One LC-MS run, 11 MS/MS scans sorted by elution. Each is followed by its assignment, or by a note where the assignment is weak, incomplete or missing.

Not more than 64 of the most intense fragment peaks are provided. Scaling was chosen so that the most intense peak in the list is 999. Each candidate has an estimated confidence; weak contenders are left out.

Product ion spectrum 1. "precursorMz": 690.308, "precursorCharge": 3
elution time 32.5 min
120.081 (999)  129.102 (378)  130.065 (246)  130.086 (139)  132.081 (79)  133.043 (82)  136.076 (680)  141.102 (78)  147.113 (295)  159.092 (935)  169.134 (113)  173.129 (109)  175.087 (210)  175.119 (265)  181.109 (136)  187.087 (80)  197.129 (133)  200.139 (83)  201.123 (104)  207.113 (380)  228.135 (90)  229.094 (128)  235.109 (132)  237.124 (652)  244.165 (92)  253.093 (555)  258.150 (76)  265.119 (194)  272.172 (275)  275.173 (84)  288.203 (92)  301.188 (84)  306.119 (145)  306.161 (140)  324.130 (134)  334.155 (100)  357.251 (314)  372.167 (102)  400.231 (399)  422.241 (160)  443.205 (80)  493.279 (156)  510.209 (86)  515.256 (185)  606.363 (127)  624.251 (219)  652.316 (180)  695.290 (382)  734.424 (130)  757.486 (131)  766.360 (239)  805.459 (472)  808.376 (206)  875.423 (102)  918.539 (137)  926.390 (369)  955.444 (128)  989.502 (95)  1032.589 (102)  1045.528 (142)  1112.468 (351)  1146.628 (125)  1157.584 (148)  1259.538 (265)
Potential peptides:
1. HDAWNALFWC[+57.0215]NHDQPR selected as M+2 (very high, 99%)
Peak annotations: 120.081 is immonium F; 133.043 is immonium C(cam); 159.092 is immonium W; 175.119 is y1; 253.093 is b2; 272.172 is y2; 306.119 is b3-H2O; 306.161 is internal FW-CO; 324.130 is b3; 334.155 is internal FW; 372.167 is internal AWN; 400.231 is y3; 443.205 is internal AWNA; 510.209 is b4; 515.256 is y4; 624.251 is b5; 652.316 is y5; 695.290 is b6; 766.360 is y6; 808.376 is b7; 926.390 is y7; 955.444 is b8; 1112.468 is y8; 1259.538 is y9

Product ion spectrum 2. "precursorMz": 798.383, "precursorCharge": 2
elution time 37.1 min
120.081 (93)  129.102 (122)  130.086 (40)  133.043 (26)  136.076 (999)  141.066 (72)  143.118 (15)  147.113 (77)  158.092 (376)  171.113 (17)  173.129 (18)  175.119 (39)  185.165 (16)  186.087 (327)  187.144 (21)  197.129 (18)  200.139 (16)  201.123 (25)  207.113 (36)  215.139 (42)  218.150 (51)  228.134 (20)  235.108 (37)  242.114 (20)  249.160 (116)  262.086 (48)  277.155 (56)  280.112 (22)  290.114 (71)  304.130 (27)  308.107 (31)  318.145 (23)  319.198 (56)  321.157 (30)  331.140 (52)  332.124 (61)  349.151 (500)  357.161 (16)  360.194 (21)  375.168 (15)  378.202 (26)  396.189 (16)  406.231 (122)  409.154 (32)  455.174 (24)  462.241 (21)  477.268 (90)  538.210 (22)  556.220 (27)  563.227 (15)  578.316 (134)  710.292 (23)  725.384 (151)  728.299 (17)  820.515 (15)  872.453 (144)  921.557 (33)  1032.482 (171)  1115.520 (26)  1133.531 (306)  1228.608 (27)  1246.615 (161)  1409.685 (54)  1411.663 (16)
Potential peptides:
1. NAYLTC[+57.0215]FFTASTAK selected as M+1 (very high, 99%)
Peak annotations: 120.081 is immonium F; 129.102 is y1-H2O; 130.086 is y1-NH3; 133.043 is immonium C(cam); 136.076 is immonium Y; 147.113 is y1; 158.092 is a2; 186.087 is b2; 187.144 is internal LT-CO; 197.129 is internal LT-H2O; 200.139 is y2-H2O; 201.123 is y2-NH3; 207.113 is internal AY-CO; 215.139 is internal LT; 218.150 is y2; 235.108 is internal AY; 249.160 is internal YL-CO; 262.086 is internal TC[+57.0215]; 277.155 is internal YL; 280.112 is internal C[+57.0215]F-CO; 308.107 is internal C[+57.0215]F; 319.198 is y3; 321.157 is a3; 331.140 is b3-H2O; 332.124 is b3-NH3; 349.151 is b3; 357.161 is internal LTC[+57.0215]-H2O; 360.194 is internal YLT-H2O; 375.168 is internal LTC[+57.0215]; 378.202 is internal YLT; 396.189 is internal FFT; 406.231 is y4; 409.154 is internal TC[+57.0215]F; 455.174 is internal C[+57.0215]FF; 462.241 is b4; 477.268 is y5; 556.220 is internal TC[+57.0215]FF; 578.316 is y6; 725.384 is y7; 872.453 is y8; 1032.482 is y9; 1115.520 is y10-H2O; 1133.531 is y10; 1228.608 is y11-H2O; 1246.615 is y11; 1409.685 is y12

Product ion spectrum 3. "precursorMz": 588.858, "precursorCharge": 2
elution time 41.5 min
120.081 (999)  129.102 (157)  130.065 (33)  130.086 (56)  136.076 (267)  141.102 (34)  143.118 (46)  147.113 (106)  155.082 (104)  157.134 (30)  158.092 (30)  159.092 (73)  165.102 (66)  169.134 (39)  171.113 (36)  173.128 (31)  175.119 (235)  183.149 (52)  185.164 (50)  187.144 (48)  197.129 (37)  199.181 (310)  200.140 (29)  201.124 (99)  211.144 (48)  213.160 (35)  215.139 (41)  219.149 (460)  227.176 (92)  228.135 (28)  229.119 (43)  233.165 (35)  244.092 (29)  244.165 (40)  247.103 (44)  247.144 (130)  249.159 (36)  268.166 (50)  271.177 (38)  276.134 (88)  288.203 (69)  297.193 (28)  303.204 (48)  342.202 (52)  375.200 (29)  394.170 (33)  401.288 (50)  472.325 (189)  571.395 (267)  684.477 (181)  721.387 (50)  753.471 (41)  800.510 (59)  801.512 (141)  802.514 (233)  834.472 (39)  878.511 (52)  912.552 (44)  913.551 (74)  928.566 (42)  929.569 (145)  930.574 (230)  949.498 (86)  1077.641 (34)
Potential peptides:
1. VFQDIVAILR selected as M+3 (very high, 99%)
Peak annotations: 120.081 is immonium F; 143.118 is internal VA-CO; 158.092 is y1-NH3; 171.113 is internal VA; 175.119 is y1; 185.164 is internal IV-CO; 199.181 is internal IL-CO; 201.124 is internal DI-CO; 213.160 is internal IV; 219.149 is a2; 227.176 is internal IL; 229.119 is internal DI; 244.092 is internal QD; 247.144 is b2; 271.177 is y2-NH3; 276.134 is internal FQ; 288.203 is y2; 375.200 is b3; 401.288 is y3; 472.325 is y4; 571.395 is y5; 684.477 is y6

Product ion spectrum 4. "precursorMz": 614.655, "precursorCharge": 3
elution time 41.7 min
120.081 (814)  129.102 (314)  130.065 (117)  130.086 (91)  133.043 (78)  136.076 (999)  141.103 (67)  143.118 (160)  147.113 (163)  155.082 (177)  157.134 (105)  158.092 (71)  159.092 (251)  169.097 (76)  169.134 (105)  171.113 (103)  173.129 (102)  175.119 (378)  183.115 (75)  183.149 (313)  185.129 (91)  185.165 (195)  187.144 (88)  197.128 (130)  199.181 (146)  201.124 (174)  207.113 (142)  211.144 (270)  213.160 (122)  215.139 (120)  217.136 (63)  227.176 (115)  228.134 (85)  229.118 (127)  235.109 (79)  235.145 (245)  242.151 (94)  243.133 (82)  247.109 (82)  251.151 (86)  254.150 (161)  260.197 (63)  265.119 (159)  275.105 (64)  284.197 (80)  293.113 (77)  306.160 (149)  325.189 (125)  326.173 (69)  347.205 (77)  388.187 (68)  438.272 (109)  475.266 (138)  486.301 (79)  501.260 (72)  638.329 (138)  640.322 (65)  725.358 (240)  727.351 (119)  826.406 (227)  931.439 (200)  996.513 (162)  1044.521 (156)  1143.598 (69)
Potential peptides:
1. EYIDPLLGLTSYQATR selected as M+2 (very high, 99%)
Peak annotations: 136.076 is immonium Y; 158.092 is y1-NH3; 175.119 is y1; 265.119 is a2; 275.105 is b2-H2O; 284.197 is internal LLG; 293.113 is b2; 326.173 is internal IDP; 347.205 is y3; 388.187 is b3-H2O; 475.266 is y4; 638.329 is y5; 725.358 is y6; 826.406 is y7; 996.513 is y9

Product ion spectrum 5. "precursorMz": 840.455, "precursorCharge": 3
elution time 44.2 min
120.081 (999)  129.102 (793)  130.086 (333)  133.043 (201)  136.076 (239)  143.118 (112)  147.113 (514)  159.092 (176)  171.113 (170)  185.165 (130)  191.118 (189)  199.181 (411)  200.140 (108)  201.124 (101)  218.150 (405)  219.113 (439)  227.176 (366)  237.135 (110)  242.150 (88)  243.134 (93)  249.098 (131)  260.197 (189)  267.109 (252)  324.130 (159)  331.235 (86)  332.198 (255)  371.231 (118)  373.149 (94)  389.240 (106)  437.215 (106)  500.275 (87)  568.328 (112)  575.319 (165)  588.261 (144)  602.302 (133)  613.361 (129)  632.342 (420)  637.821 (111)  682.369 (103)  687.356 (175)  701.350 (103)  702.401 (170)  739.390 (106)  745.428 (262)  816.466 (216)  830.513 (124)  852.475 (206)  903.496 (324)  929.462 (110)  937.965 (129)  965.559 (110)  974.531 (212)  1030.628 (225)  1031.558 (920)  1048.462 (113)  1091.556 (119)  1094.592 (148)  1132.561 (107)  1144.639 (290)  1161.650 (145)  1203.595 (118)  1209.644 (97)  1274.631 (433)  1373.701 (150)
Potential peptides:
1. FAIVHNGIIEN[+0.9840]FMSLKEELIAK selected as M+2 (high, 85%)
Peak annotations: 120.081 is immonium F; 129.102 is y1-H2O; 130.086 is y1-NH3; 147.113 is y1; 191.118 is a2; 200.140 is y2-H2O; 201.124 is y2-NH3; 218.150 is y2; 219.113 is b2; 331.235 is y3; 332.198 is b3; 371.231 is internal LKE; 500.275 is internal LKEE; 568.328 is b5; 682.369 is b6; 702.401 is y6; 739.390 is b7; 852.475 is b8; 965.559 is b9; 1030.628 is y9; 1094.592 is b10; 1144.639 is y10-NH3; 1161.650 is y10

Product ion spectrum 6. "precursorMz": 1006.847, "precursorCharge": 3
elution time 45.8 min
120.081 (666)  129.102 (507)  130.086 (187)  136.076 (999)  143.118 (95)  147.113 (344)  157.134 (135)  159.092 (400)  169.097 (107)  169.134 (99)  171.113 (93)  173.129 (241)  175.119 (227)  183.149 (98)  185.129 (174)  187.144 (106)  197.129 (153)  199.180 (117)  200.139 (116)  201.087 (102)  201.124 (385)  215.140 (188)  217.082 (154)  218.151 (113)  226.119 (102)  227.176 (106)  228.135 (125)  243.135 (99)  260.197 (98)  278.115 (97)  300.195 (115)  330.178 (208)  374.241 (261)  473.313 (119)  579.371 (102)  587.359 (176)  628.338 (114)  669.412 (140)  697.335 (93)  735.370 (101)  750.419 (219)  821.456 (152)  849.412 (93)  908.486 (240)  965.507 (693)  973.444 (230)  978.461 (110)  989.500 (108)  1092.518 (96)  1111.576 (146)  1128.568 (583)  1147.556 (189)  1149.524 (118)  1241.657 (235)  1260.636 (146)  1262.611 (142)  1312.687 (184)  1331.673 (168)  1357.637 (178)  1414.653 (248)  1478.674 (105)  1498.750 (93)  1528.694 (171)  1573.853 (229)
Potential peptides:
1. LTNKDYNENGLSELLALYGSAYNVNIK selected as M+2 (very high, 99%)
Peak annotations: 129.102 is y1-H2O; 130.086 is y1-NH3; 136.076 is immonium Y; 143.118 is internal GL-CO; 147.113 is y1; 157.134 is internal LA-CO; 171.113 is internal GL; 173.129 is internal LS-CO; 185.129 is internal LA; 187.144 is a2; 197.129 is b2-H2O; 199.180 is internal LL-CO; 200.139 is internal NI-CO; 201.124 is internal LS; 215.140 is b2; 217.082 is internal SE; 227.176 is internal LL; 228.135 is internal NI; 243.135 is internal EL; 260.197 is y2; 278.115 is internal YN; 374.241 is y3; 473.313 is y4; 587.359 is y5; 735.370 is b6; 750.419 is y6; 821.456 is y7; 849.412 is b7; 908.486 is y8; 965.507 is y9; 978.461 is b8; 1128.568 is y10; 1149.524 is b10; 1241.657 is y11; 1262.611 is b11; 1312.687 is y12; 1478.674 is b13

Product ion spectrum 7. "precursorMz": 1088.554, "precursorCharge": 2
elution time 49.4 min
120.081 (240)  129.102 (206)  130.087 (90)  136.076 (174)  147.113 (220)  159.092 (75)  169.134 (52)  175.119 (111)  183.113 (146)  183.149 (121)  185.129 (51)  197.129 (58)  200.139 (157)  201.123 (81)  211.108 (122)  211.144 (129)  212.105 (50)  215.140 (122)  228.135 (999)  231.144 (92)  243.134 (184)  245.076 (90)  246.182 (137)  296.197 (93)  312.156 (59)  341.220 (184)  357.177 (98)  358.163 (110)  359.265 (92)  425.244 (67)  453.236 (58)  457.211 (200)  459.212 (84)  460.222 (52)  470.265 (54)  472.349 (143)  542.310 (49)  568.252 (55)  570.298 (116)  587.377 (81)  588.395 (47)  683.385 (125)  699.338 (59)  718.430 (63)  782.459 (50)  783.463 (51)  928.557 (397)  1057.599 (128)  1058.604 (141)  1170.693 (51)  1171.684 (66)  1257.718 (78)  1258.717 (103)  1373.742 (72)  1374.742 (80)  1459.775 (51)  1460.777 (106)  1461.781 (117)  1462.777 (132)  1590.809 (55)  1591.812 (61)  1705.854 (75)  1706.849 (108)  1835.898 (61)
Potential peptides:
1. LNLEDESDSLEPLMDLLVK selected as M+3 (very high, 99%)
Peak annotations: 129.102 is y1-H2O; 130.087 is y1-NH3; 147.113 is y1; 183.113 is internal SL-H2O; 183.149 is internal PL-CO; 200.139 is a2; 201.123 is internal SL; 211.108 is b2-NH3; 211.144 is internal PL; 215.140 is internal LE-CO; 228.135 is b2; 243.134 is internal LE; 245.076 is internal ED; 246.182 is y2; 341.220 is b3; 357.177 is internal NLE; 358.163 is internal LED; 359.265 is y3; 453.236 is b4-NH3; 457.211 is internal PLMD; 470.265 is b4; 472.349 is y4; 570.298 is internal PLMDL; 587.377 is y5; 683.385 is internal PLMDLL; 928.557 is y8; 1057.599 is y9; 1058.604 is y9 M+1; 1170.693 is y10; 1257.718 is y11; 1258.717 is y11 M+1; 1459.775 is y13; 1460.777 is y13 M+1; 1461.781 is y13 M+2; 1462.777 is y13 M+3

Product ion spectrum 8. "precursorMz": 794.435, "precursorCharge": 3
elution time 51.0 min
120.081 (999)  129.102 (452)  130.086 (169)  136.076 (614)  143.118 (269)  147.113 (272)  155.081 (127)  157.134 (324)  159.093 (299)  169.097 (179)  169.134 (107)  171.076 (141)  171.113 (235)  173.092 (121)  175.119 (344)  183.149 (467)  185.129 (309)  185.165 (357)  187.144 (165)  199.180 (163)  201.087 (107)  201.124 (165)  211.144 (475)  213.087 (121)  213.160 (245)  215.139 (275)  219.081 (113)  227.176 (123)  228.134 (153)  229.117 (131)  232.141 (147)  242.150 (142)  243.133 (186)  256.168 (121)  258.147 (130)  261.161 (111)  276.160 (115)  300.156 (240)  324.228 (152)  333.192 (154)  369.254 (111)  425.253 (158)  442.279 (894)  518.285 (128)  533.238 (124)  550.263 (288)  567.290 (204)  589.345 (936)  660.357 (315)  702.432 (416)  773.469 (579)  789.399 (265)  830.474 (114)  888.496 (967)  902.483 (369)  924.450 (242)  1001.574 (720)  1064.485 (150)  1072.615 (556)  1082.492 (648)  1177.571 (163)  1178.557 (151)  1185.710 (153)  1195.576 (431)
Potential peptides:
1. LVPLLLEDGGEATAVLEAALEEK selected as M+1 (high, 90%)
Peak annotations: 129.102 is y1-H2O; 130.086 is y1-NH3; 147.113 is y1; 185.165 is a2; 213.160 is b2; 258.147 is y2-H2O; 518.285 is y4; 660.357 is y6; 789.399 is y7; 902.483 is y8

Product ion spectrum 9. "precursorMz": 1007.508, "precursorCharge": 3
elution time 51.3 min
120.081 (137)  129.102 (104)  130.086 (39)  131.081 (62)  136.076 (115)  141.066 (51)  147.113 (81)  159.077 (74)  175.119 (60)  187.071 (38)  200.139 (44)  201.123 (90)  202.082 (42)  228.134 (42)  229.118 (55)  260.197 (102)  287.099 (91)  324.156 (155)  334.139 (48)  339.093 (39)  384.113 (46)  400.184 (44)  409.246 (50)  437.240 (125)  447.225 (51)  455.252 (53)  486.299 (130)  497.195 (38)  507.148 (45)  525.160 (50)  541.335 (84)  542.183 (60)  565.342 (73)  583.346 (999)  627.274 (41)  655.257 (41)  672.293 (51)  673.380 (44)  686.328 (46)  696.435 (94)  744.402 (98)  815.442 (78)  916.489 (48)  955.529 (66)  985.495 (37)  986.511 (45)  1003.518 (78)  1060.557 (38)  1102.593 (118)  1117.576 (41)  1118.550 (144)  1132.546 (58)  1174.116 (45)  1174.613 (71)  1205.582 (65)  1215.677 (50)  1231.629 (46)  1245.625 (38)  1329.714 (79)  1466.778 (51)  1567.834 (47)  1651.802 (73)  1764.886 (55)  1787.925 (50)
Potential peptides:
1. ASNN[+0.9840]GNIIDFALGYTHNIFMQLPPEIK selected as M+2 (moderate, 75%)
2. ASN[+0.9840]NGNIIDFALGYTHNIFMQLPPEIK selected as M+2 (very low, 15%)
Peak annotations (top candidate): 120.081 is immonium F; 129.102 is y1-H2O; 130.086 is y1-NH3; 131.081 is a2; 136.076 is immonium Y; 141.066 is b2-H2O; 147.113 is y1; 159.077 is b2; 200.139 is internal NI-CO; 201.123 is internal ID-CO; 202.082 is internal SN; 228.134 is internal NI; 229.118 is internal ID; 260.197 is y2; 287.099 is internal NN[+0.9840]G; 324.156 is internal PPE; 334.139 is internal DFA; 400.184 is internal N[+0.9840]GNI; 437.240 is internal LPPE; 447.225 is internal IDFA; 486.299 is y4; 542.183 is b6-NH3; 565.342 is y5-H2O; 583.346 is y5; 655.257 is b7-NH3; 672.293 is b7; 696.435 is y6; 955.529 is y8; 986.511 is y17²⁺; 1102.593 is y9; 1117.576 is y19²⁺; 1174.116 is y20²⁺; 1174.613 is y20²⁺ M+1; 1215.677 is y10; 1329.714 is y11; 1466.778 is y12; 1567.834 is y13; 1787.925 is y15

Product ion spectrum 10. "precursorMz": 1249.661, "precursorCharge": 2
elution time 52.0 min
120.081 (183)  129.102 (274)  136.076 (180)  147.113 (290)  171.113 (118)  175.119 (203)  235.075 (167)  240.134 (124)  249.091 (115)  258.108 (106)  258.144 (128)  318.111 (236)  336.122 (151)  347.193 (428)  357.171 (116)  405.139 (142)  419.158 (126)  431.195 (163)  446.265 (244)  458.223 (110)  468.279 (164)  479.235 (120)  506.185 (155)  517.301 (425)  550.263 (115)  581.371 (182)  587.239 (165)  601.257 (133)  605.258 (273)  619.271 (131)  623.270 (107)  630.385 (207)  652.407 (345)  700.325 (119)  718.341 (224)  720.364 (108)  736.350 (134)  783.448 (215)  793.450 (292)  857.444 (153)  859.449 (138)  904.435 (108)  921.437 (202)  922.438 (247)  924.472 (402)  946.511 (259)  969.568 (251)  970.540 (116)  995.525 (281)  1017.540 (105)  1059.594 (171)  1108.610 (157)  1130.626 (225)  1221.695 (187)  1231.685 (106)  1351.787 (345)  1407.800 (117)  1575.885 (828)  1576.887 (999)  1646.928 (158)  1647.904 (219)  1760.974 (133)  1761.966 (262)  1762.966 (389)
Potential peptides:
1. VSTSM[+15.9949]TINAPASVLLAMYIAVAEK selected as M+2 (very high, 99%)
Peak annotations: 129.102 is y1-H2O; 136.076 is immonium Y; 147.113 is y1; 171.113 is internal AV; 235.075 is internal SM[+15.9949]; 240.134 is internal APA; 249.091 is internal M[+15.9949]T; 258.144 is y2-H2O; 318.111 is internal TSM[+15.9949]-H2O; 336.122 is internal TSM[+15.9949]; 347.193 is y3; 357.171 is b4-H2O; 446.265 is y4; 458.223 is b5-CH4SO; 468.279 is internal PASVL; 479.235 is internal LAMY; 517.301 is y5; 581.371 is internal PASVLL; 605.258 is b6-H2O; 623.270 is b6; 630.385 is y6; 718.341 is b7-H2O; 736.350 is b7; 793.450 is y7; 857.444 is b9-CH4SO; 921.437 is b9; 922.438 is b9 M+1; 924.472 is y8; 995.525 is y9; 1108.610 is y10; 1221.695 is y11; 1407.800 is y13; 1575.885 is y15; 1576.887 is y15 M+1; 1646.928 is y16; 1760.974 is y17; 1761.966 is y17 M+1; 1762.966 is y17 M+2

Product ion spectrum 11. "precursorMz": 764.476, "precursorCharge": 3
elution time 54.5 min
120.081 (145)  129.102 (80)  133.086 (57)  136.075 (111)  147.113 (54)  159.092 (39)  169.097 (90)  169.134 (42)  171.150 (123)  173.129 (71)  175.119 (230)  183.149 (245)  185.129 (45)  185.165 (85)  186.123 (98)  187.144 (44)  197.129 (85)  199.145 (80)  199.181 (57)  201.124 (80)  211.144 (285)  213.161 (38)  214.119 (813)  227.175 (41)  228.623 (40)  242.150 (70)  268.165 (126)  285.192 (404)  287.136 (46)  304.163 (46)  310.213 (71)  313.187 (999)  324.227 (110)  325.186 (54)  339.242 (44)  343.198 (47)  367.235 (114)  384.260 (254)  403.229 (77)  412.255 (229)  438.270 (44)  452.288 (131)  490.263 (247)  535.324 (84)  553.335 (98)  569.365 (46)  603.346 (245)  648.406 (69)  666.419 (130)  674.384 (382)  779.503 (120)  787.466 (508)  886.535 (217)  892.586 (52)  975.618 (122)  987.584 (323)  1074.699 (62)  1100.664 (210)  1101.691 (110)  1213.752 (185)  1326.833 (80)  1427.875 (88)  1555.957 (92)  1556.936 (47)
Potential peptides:
1. GGVVVPIIQTLLLTVIALSVER selected as M+1 (very high, 99%)
Peak annotations: 169.134 is internal VP-CO; 171.150 is internal VV-CO; 173.129 is internal TV-CO; 175.119 is y1; 183.149 is internal PI-CO; 185.129 is internal IA; 185.165 is internal VI-CO; 186.123 is a3; 197.129 is internal VP; 199.145 is internal VV; 199.181 is internal II-CO; 201.124 is internal TV; 211.144 is internal PI; 213.161 is internal VI; 214.119 is b3; 227.175 is internal II; 242.150 is internal IQ; 285.192 is a4; 287.136 is y2-NH3; 304.163 is y2; 310.213 is internal VPI; 313.187 is b4; 324.227 is internal PII; 325.186 is internal IQT-H2O; 343.198 is internal IQT; 384.260 is a5; 403.229 is y3; 412.255 is b5; 452.288 is internal PIIQ; 490.263 is y4; 553.335 is internal PIIQT; 603.346 is y5; 666.419 is internal PIIQTL; 674.384 is y6; 787.466 is y7; 886.535 is y8; 987.584 is y9; 1100.664 is y10; 1213.752 is y11; 1326.833 is y12; 1427.875 is y13

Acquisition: Digested with trypsin. Precursors were fragmented using HCD; instrument: Q Exactive HF.